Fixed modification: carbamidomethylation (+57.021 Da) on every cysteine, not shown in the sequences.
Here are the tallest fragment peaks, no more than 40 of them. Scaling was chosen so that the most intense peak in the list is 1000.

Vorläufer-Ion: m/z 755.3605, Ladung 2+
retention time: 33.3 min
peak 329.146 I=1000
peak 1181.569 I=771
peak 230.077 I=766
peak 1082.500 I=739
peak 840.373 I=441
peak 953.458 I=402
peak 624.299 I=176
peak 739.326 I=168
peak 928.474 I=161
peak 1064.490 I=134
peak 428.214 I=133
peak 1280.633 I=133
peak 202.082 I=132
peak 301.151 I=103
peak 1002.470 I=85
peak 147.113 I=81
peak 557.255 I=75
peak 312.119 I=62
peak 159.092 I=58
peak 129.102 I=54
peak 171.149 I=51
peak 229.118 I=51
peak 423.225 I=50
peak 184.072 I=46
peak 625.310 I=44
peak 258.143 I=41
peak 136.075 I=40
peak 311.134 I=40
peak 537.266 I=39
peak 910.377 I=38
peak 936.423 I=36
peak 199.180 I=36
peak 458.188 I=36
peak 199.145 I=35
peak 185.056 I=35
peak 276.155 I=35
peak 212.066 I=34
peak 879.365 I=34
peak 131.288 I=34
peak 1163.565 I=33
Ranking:
  NDVVELTDSNFEK [almost certain, 99%]
Modified residues: none | Chemical formula: C64H100N16O26 | Theoretical neutral mass: 1508.6995 Da | Error: +4.6 ppm | Matched intensity: 90% | Measured neutral mass: 1508.706 Da
Ions assigned:
m/z 147.113: y(1)
m/z 276.155: y(2)
m/z 423.225: y(3)
m/z 537.266: y(4)
m/z 624.299: y(5)
m/z 739.326: y(6)
m/z 840.373: y(7)
m/z 953.458: y(8)
m/z 1082.500: y(9)
m/z 1181.569: y(10)
m/z 1280.633: y(11)
m/z 230.077: b(2)
m/z 329.146: b(3)
m/z 428.214: b(4)
m/z 557.255: b(5)
m/z 129.102: y(1)-H2O
m/z 258.143: y(2)-H2O
m/z 936.423: y(8)-NH3
m/z 1064.490: y(9)-H2O
m/z 1163.565: y(10)-H2O
m/z 212.066: b(2)-H2O
m/z 311.134: b(3)-H2O
m/z 312.119: b(3)-NH3
m/z 202.082: a(2)
m/z 301.151: a(3)
m/z 171.149: VV-CO internal
m/z 199.145: VV internal
m/z 229.118: VE internal

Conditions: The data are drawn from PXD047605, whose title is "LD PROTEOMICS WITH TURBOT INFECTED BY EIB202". Organism: Scophthalmus maximus. Conditions of this sample: material: liver lipid droplets; time: 48 hours post-injection; treatment: PBS injection (control). Peptides were generated by digestion with trypsin. The instrument was Q Exactive HF, and the fragmentation method was HCD.